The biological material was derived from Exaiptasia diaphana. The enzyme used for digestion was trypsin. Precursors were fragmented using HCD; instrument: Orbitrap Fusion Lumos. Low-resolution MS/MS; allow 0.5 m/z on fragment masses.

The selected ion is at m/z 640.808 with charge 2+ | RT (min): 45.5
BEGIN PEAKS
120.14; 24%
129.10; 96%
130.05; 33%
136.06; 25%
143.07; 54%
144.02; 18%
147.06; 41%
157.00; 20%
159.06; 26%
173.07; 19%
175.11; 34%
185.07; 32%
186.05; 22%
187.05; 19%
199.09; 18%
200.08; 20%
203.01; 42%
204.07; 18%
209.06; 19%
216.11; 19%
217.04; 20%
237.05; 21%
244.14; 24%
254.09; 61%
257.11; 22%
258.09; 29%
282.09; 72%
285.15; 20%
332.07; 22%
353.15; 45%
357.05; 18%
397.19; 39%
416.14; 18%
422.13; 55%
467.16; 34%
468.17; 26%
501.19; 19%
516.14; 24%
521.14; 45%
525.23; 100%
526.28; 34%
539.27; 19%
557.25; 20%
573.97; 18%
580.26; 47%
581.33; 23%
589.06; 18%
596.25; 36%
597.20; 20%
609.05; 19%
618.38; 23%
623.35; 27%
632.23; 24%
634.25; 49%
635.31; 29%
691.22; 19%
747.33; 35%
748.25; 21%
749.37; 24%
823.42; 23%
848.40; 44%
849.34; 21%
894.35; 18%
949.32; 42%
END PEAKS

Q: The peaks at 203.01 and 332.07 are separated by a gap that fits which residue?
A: The distance between the peaks is 129.06, which fits the residue mass of glutamate (E), 129.04.

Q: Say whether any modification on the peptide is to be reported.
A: Yes: carbamidomethylation on C9.

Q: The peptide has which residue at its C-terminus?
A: Lysine, i.e. K.

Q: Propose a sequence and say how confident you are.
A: SDETTLLVC(cam)DK
Chance of being right: 99%
Runners-up: none close

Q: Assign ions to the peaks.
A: 129.10 (y1-H2O), 147.06 (y1), 175.11 (a2), 185.07 (b2-H2O), 203.01 (b2), 332.07 (b3), 422.13 (y3), 516.14 (b5-H2O), 521.14 (y4), 634.25 (y5), 747.33 (y6), 748.25 (y6+i), 848.40 (y7), 849.34 (y7+i), 949.32 (y8)